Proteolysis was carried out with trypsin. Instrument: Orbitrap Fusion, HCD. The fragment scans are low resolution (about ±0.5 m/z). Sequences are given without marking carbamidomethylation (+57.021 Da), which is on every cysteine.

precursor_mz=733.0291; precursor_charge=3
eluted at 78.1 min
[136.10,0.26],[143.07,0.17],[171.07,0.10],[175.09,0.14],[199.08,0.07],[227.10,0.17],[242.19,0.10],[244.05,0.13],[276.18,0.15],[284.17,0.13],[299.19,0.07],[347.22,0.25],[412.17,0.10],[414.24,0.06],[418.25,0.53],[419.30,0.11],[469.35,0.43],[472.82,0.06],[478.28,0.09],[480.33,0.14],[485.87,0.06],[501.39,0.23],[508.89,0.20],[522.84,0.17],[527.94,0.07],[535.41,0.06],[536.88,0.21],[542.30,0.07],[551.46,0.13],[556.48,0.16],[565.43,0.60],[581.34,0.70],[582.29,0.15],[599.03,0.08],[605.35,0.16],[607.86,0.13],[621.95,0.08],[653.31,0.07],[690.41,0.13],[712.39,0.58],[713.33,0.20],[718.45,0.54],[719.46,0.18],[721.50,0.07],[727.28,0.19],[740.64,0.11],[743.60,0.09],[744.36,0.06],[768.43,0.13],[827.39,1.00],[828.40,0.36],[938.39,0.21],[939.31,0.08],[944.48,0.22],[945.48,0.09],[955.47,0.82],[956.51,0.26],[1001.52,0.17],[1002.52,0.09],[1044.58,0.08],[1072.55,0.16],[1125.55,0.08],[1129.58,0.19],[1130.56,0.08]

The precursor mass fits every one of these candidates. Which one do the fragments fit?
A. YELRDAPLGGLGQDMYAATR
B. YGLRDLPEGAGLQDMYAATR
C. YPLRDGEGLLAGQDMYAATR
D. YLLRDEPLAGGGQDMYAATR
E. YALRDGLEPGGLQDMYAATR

Final answer: B, YGLRDLPEGAGLQDMYAATR.

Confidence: very strong
Fragment annotation: 175.09 -> y1 | 276.18 -> y2 | 347.22 -> y3 | 418.25 -> y4 | 581.34 -> y5 | 712.39 -> y6 | 827.39 -> y7 | 414.24 -> y7++ | 955.47 -> y8 | 478.28 -> y8++ | 1125.55 -> y10 | 599.03 -> y11++ | 740.64 -> y14++ | 605.35 -> b5 | 718.45 -> b6 | 944.48 -> b8 | 472.82 -> b8++ | 1001.52 -> b9 | 501.39 -> b9++ | 1072.55 -> b10 | 536.88 -> b10++ | 1129.58 -> b11 | 565.43 -> b11++ | 621.95 -> b12++ | 743.60 -> b14++ | 938.39 -> y8-NH3 | 527.94 -> b10-H2O++ | 556.48 -> b11-H2O++ | 690.41 -> a6 | 1044.58 -> a10 | 727.28 -> p-H2O+++ | 136.10 -> imm(Y) | 419.30 -> y4 isotope | 582.29 -> y5 isotope | 713.33 -> y6 isotope | 719.46 -> b6 isotope | 828.40 -> y7 isotope | 939.31 -> y8-NH3 isotope | 945.48 -> b8 isotope | 956.51 -> y8 isotope | 1002.52 -> b9 isotope | 1130.56 -> b11 isotope